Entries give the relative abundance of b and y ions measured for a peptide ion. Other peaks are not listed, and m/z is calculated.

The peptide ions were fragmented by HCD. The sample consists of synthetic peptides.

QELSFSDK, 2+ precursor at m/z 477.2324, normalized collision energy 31
BEGIN PEAKS
mass=147.113, height=2700 <y1>
mass=258.108, height=1000 <b2>
mass=262.140, height=2400 <y2>
mass=348.682, height=300 <y6^2>
mass=349.172, height=5200 <y3>
mass=371.193, height=300 <b3>
mass=413.203, height=200 <y7^2>
mass=496.240, height=4199 <y4>
mass=583.272, height=10000 <y5>
mass=696.356, height=5498 <y6>
mass=825.399, height=800 <y7>
END PEAKS

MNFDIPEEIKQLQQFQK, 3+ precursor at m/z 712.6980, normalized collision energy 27
BEGIN PEAKS
mass=147.113, height=1000 <y1>
mass=246.091, height=2200 <b2>
mass=275.171, height=300 <y2>
mass=393.159, height=300 <b3>
mass=508.186, height=500 <b4>
mass=550.298, height=300 <y4>
mass=621.270, height=300 <b5>
mass=758.412, height=10000 <y12^2>
mass=791.441, height=500 <y6>
mass=814.954, height=2100 <y13^2>
mass=872.467, height=2900 <y14^2>
mass=919.500, height=500 <y7>
mass=946.002, height=4700 <y15^2>
mass=1003.023, height=1899 <y16^2>
mass=1047.595, height=400 <y8>
mass=1515.817, height=300 <y12>
END PEAKS

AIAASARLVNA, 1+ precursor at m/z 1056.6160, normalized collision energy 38
BEGIN PEAKS
mass=185.128, height=6001 <b2>
mass=256.166, height=10000 <b3>
mass=327.203, height=3799 <b4>
mass=414.235, height=2400 <b5>
mass=485.272, height=1200 <b6>
mass=572.352, height=1300 <y5>
mass=641.373, height=5898 <b7>
mass=643.389, height=1300 <y6>
mass=754.457, height=1200 <b8>
mass=853.525, height=1400 <b9>
mass=967.568, height=1500 <b10>
mass=985.579, height=9502 <y10>
END PEAKS

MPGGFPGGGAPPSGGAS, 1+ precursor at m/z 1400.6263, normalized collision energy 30
BEGIN PEAKS
mass=475.215, height=500 <y6>
mass=490.212, height=600 <b5>
mass=572.267, height=10000 <y7>
mass=643.305, height=300 <y8>
mass=644.286, height=100 <b7>
mass=701.308, height=200 <b8>
mass=757.348, height=100 <y10>
mass=758.329, height=200 <b9>
mass=829.366, height=1400 <b10>
mass=911.422, height=2500 <y12>
mass=926.419, height=200 <b11>
mass=1167.525, height=100 <b14>
mass=1269.586, height=300 <y16>
mass=1295.584, height=200 <b16>
END PEAKS

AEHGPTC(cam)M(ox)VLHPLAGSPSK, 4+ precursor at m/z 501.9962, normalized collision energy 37
BEGIN PEAKS
mass=147.113, height=2400 <y1>
mass=166.102, height=200 <y3^2>
mass=198.087, height=200 <b4^2>
mass=201.087, height=600 <b2>
mass=234.145, height=1300 <y2>
mass=297.138, height=700 <b6^2>
mass=330.190, height=400 <y7^2>
mass=331.198, height=7002 <y3>
mass=338.146, height=2800 <b3>
mass=377.153, height=600 <b7^2>
mass=378.716, height=2200 <y8^2>
mass=395.167, height=2500 <b4>
mass=418.230, height=1100 <y4>
mass=447.246, height=1500 <y9^2>
mass=450.671, height=300 <b8^2>
mass=471.572, height=200 <y13^3>
mass=475.251, height=2100 <y5>
mass=492.220, height=400 <b5>
mass=500.205, height=200 <b9^2>
mass=503.788, height=400 <y10^2>
mass=546.288, height=5898 <y6>
mass=553.322, height=600 <y11^2>
mass=593.268, height=2500 <b6>
mass=625.276, height=300 <b11^2>
mass=626.840, height=800 <y12^2>
mass=659.372, height=2300 <y7>
mass=706.855, height=200 <y13^2>
mass=753.298, height=800 <b7>
mass=756.425, height=10000 <y8>
mass=765.863, height=100 <b14^2>
mass=893.484, height=1400 <y9>
mass=900.334, height=500 <b8>
mass=999.402, height=300 <b9>
mass=1006.568, height=400 <y10>
mass=1105.636, height=200 <y11>
mass=1112.486, height=300 <b10>
END PEAKS

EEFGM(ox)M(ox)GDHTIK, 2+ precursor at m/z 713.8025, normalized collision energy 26
BEGIN PEAKS
mass=147.113, height=2100 <y1>
mass=259.092, height=2800 <b2>
mass=260.197, height=1000 <y2>
mass=361.245, height=1400 <y3>
mass=406.161, height=500 <b3>
mass=463.182, height=100 <b4>
mass=482.715, height=600 <y8^2>
mass=498.303, height=2000 <y4>
mass=511.226, height=2300 <y9^2>
mass=584.208, height=100 <b10^2>
mass=584.760, height=10000 <y10^2>
mass=610.218, height=200 <b5>
mass=613.330, height=200 <y5>
mass=649.281, height=1000 <y11^2>
mass=670.352, height=2000 <y6>
mass=817.387, height=1899 <y7>
mass=929.302, height=200 <b8>
mass=964.423, height=600 <y8>
mass=1021.444, height=3101 <y9>
mass=1066.360, height=200 <b9>
mass=1167.408, height=500 <b10>
mass=1168.513, height=1400 <y10>
mass=1280.492, height=900 <b11>
END PEAKS

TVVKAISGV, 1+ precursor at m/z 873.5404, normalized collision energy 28
BEGIN PEAKS
mass=201.123, height=2100 <b2>
mass=262.140, height=200 <y3>
mass=300.192, height=1899 <b3>
mass=375.224, height=100 <y4>
mass=428.287, height=1899 <b4>
mass=446.261, height=100 <y5>
mass=499.324, height=10000 <b5>
mass=574.356, height=3501 <y6>
mass=612.408, height=9399 <b6>
mass=673.424, height=2000 <y7>
mass=699.440, height=3899 <b7>
mass=756.461, height=1200 <b8>
END PEAKS

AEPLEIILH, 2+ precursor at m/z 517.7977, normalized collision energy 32
BEGIN PEAKS
mass=156.077, height=5601 <y1>
mass=201.087, height=2500 <b2>
mass=269.161, height=2900 <y2>
mass=382.245, height=1700 <y3>
mass=417.758, height=10000 <y7^2>
mass=495.329, height=1500 <y4>
mass=624.372, height=5000 <y5>
mass=737.456, height=3201 <y6>
mass=834.508, height=3000 <y7>
END PEAKS

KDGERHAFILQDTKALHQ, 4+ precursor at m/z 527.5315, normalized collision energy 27
BEGIN PEAKS
mass=147.076, height=800 <y1>
mass=284.135, height=200 <y2>
mass=349.203, height=1400 <y6^2>
mass=397.699, height=100 <b7^2>
mass=468.257, height=500 <y4>
mass=471.233, height=300 <b8^2>
mass=527.775, height=10000 <b9^2>
mass=584.317, height=500 <b10^2>
mass=596.352, height=200 <y5>
mass=621.999, height=400 <y16^3>
mass=648.346, height=300 <b11^2>
mass=654.350, height=900 <b17^3>
mass=657.364, height=100 <y11^2>
mass=660.341, height=1100 <y17^3>
mass=705.860, height=1000 <b12^2>
mass=756.384, height=100 <b13^2>
mass=812.426, height=200 <y7>
END PEAKS

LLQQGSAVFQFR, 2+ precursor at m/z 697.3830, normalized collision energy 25
BEGIN PEAKS
mass=175.119, height=1471 <y1>
mass=227.175, height=5293 <b2>
mass=322.187, height=2942 <y2>
mass=355.234, height=6616 <b3>
mass=450.246, height=3381 <y3>
mass=456.240, height=294 <y8^2>
mass=483.293, height=2500 <b4>
mass=520.270, height=735 <y9^2>
mass=540.314, height=1030 <b5>
mass=584.299, height=10000 <y10^2>
mass=597.314, height=9263 <y4>
mass=627.346, height=588 <b6>
mass=640.841, height=1912 <y11^2>
mass=696.383, height=4119 <y5>
mass=698.383, height=588 <b7>
mass=767.420, height=3088 <y6>
mass=797.452, height=883 <b8>
mass=854.452, height=2793 <y7>
mass=911.473, height=9854 <y8>
mass=944.520, height=294 <b9>
mass=1039.532, height=7793 <y9>
mass=1072.579, height=147 <b10>
mass=1167.591, height=2206 <y10>
END PEAKS

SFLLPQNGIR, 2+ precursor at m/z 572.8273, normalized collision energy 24
BEGIN PEAKS
mass=235.108, height=2400 <b2>
mass=342.693, height=1600 <y6^2>
mass=348.192, height=5801 <b3>
mass=399.235, height=700 <y7^2>
mass=455.777, height=300 <y8^2>
mass=461.276, height=1200 <b4>
mass=587.326, height=100 <y5>
mass=684.379, height=10000 <y6>
mass=797.463, height=1700 <y7>
mass=910.547, height=1200 <y8>
END PEAKS

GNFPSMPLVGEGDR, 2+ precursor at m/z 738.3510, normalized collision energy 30
BEGIN PEAKS
mass=172.072, height=2700 <b2>
mass=175.119, height=800 <y1>
mass=319.140, height=900 <b3>
mass=347.167, height=500 <y3>
mass=421.722, height=700 <y8^2>
mass=487.242, height=400 <y9^2>
mass=533.231, height=1801 <y5>
mass=579.285, height=4099 <y11^2>
mass=632.300, height=700 <y6>
mass=634.265, height=400 <b6>
mass=652.819, height=1500 <y12^2>
mass=745.384, height=300 <y7>
mass=842.437, height=10000 <y8>
mass=973.477, height=1300 <y9>
mass=1060.509, height=2300 <y10>
mass=1157.562, height=6099 <y11>
END PEAKS